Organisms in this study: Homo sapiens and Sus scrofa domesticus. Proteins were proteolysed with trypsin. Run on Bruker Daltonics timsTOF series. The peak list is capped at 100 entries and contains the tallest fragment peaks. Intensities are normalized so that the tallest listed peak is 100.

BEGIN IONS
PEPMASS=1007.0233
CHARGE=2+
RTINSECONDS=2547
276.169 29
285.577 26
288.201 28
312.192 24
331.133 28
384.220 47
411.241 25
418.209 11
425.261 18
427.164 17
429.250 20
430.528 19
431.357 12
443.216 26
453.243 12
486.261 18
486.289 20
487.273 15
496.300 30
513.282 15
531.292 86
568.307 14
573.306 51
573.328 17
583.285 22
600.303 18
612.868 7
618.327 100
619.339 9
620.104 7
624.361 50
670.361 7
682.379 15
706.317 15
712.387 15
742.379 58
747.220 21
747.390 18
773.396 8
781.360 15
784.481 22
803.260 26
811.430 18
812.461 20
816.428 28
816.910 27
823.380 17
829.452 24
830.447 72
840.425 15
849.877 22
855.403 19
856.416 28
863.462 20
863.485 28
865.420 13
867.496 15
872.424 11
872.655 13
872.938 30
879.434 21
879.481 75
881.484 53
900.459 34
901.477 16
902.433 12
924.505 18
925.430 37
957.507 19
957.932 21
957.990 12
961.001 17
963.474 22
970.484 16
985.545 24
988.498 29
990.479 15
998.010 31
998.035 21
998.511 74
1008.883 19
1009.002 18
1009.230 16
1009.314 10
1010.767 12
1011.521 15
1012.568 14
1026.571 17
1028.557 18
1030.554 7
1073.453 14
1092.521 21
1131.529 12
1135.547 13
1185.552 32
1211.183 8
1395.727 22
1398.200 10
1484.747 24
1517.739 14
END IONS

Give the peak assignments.
288.20 = y2, 425.26 = y3, 496.30 = y4, 624.36 = y5, 879.48 = y8, 1395.73 = y13, 872.42 = y16(2+), 384.22 = b4, 531.29 = b5, 618.33 = b6, 900.46 = b9, 1517.74 = b15, 513.28 = b5-H2O, 600.30 = b6-H2O, 998.01 = precursor-H2O(2+), 998.51 = precursor-NH3(2+)

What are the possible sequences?
* VGLNFSPGQSFPASQAHLR	0.99

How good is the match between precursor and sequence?
The calculated m/z comes out at 1007.0187, for an error of +4.6 ppm.

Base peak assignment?
The ion b6 gives the peak at m/z 618.327; it corresponds to the first 6 residues (VGLNFS), charge 1+.

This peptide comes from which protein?
Alpha-2-macroglobulin (A2M, Q7SIH1, Bos taurus), residues 568 to 586.

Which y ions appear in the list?
y2, y3, y4, y5, y8, y13 and y16.